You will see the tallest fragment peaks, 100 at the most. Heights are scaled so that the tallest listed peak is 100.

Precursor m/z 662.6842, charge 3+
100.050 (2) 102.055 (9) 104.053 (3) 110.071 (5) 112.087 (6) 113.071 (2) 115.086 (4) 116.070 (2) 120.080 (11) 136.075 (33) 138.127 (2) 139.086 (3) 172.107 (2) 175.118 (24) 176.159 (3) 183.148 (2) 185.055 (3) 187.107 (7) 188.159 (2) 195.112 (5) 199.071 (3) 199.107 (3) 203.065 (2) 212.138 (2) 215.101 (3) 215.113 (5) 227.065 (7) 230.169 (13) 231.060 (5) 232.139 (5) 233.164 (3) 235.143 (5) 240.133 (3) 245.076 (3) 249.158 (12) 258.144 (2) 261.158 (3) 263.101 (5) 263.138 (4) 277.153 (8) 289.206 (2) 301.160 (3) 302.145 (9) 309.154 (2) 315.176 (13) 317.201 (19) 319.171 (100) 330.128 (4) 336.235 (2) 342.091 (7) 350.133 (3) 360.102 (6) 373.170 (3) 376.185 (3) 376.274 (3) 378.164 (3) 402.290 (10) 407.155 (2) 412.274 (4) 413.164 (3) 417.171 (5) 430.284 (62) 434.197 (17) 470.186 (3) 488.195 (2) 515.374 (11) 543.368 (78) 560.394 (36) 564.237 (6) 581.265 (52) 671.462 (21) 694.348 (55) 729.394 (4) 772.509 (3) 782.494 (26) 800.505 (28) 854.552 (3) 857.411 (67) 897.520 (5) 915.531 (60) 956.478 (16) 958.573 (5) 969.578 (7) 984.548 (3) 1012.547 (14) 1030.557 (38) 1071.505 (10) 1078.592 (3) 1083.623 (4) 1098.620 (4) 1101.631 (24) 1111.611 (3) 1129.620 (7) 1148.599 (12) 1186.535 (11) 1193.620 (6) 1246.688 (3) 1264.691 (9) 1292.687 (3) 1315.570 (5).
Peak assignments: [(175.118, "y1+ +R"), (232.139, "y2+ +G"), (319.171, "y3+ +S"), (434.197, "y4+ +D"), (581.265, "y5+ +F"), (694.348, "y6+ +I"), (857.411, "y7+ +Y"), (956.478, "y8+ +V"), (1071.505, "y9+ +D"), (1186.535, "y10+ +D"), (1315.570, "y11+ +E"), (671.462, "b4+"), (336.235, "b4++"), (800.505, "b5+ +E"), (915.531, "b6+ +D"), (1030.557, "b7+ +D"), (1129.620, "b8+ +V"), (1292.687, "b9+ +Y"), (215.113, "y2-NH3+"), (301.160, "y3-H2O+"), (302.145, "y3-NH3+"), (417.171, "y4-NH3+"), (564.237, "y5-NH3+"), (782.494, "b5-H2O+"), (897.520, "b6-H2O+"), (1012.547, "b7-H2O+"), (1111.611, "b8-H2O+"), (772.509, "a5+"), (1101.631, "a8+"), (1264.691, "a9+"), (185.055, "int DS-H2O"), (187.107, "int DV-CO"), (203.065, "int DS"), (215.101, "int DV"), (227.065, "int ED-H2O"), (231.060, "int DD"), (233.164, "int IF-CO"), (235.143, "int VY-CO"), (245.076, "int ED"), (249.158, "int YI-CO"), (261.158, "int IF"), (263.101, "int FD"), (263.138, "int VY"), (277.153, "int YI"), (330.128, "int DDV"), (342.091, "int EDD-H2O"), (350.133, "int FDS"), (360.102, "int EDD"), (376.185, "int IFD"), (378.164, "int DVY"), (407.155, "int FDSG"), (102.055, "imm(E)"), (112.087, "imm(R-NH3)"), (120.080, "imm(F)"), (136.075, "imm(Y)"), (230.169, "intact tag")]
Assignment: SLLK[TMT6plex]EDDVYIFDSGR
Certainty: firm
Calculated mass: 1985.0309 Da
Intensity explained: 69%
Bond coverage: 11 of 14
Source protein: Gelsolin-like domain-containing protein (NEMVEDRAFT_v1g243391, A7S7K4)
Position in protein: 300-314
Taxon: Nematostella vectensis
Order not fixed by the main ion series: S1-K4

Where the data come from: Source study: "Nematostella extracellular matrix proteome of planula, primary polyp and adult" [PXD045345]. The sample was taken from Nematostella vectensis. Sample details: material: decellularized mesoglea (extracellular matrix). Digestion enzyme: trypsin. The measurements were made on Q Exactive.